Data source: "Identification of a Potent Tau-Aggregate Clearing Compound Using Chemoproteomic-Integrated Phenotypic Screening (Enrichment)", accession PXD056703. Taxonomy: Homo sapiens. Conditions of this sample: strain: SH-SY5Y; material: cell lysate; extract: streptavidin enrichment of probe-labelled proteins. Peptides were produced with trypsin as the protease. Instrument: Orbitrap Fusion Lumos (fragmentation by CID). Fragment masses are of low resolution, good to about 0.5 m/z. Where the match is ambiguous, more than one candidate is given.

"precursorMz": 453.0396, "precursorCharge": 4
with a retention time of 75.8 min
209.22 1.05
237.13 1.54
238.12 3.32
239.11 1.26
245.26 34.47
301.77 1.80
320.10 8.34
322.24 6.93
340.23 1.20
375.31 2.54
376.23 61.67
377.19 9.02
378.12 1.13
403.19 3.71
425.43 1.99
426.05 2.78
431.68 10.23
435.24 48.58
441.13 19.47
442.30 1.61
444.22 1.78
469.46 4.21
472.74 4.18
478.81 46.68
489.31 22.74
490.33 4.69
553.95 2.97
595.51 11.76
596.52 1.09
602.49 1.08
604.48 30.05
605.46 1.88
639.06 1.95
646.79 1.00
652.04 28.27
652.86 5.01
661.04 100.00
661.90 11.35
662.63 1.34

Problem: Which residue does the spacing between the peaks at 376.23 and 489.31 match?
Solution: The gap comes to 113.08. The residue that fits is leucine or isoleucine (L/I), residue mass 113.08.

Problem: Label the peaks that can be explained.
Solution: y1 +K[TMT6plex] (376.23), y2 +L (489.31), y2^2+ (245.26), b7^2+ (553.95), b8^2+ +T (604.48), b9^2+ +L (661.04), b10^3+ +L (478.81), b8-H2O^2+ (595.51), b9-H2O^2+ (652.04), b5-H2O^2+ or y9-H2O^3+ (431.68), b5^2+ or b9^3+ (441.13), y1 isotope (377.19), y2 isotope (490.33)

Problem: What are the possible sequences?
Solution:
#1 [TMT6plex]-LRHDEIITLLK[TMT6plex]	95%

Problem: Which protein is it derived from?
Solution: Glutamate receptor-interacting protein 2 (GRIP2, Q9C0E4), residues 107 to 117.

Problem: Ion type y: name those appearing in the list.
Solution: y1 and y2.

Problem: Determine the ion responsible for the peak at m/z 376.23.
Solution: m/z 376.23 is assigned as y1, that is, the last residue (K), charge 1+.

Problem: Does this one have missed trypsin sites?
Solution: Total missed: 1 (after R2).